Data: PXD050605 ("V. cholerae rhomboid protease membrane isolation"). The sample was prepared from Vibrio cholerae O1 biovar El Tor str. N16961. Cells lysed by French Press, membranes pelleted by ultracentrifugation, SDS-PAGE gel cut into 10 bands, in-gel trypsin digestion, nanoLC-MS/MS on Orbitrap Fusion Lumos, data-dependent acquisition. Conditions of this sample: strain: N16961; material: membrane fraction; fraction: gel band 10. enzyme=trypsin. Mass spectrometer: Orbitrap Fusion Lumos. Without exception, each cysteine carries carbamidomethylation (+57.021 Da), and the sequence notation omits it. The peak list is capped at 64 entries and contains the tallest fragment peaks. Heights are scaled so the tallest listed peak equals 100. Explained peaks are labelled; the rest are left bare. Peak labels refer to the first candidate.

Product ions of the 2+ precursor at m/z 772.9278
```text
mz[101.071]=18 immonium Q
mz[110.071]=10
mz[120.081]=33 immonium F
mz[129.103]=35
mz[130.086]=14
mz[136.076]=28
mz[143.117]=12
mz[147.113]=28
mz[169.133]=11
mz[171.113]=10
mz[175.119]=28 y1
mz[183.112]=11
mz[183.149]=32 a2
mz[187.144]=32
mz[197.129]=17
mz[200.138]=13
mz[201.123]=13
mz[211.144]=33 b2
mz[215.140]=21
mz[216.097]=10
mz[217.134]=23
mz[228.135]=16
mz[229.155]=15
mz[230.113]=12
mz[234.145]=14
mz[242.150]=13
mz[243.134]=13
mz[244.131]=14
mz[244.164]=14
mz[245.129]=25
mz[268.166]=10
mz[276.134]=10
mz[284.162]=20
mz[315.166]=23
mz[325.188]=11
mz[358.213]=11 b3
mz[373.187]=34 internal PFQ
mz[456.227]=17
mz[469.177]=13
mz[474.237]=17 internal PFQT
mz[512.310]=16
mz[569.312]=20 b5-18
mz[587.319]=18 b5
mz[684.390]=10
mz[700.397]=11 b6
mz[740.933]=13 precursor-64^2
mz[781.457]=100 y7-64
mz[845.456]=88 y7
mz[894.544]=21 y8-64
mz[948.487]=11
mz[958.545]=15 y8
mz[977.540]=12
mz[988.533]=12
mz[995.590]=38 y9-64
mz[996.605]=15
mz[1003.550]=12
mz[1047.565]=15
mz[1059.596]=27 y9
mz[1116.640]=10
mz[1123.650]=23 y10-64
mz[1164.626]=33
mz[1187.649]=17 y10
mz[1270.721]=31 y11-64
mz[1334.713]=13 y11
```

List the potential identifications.
IPFQTLPLIEAM(ox)R (confidence 99%)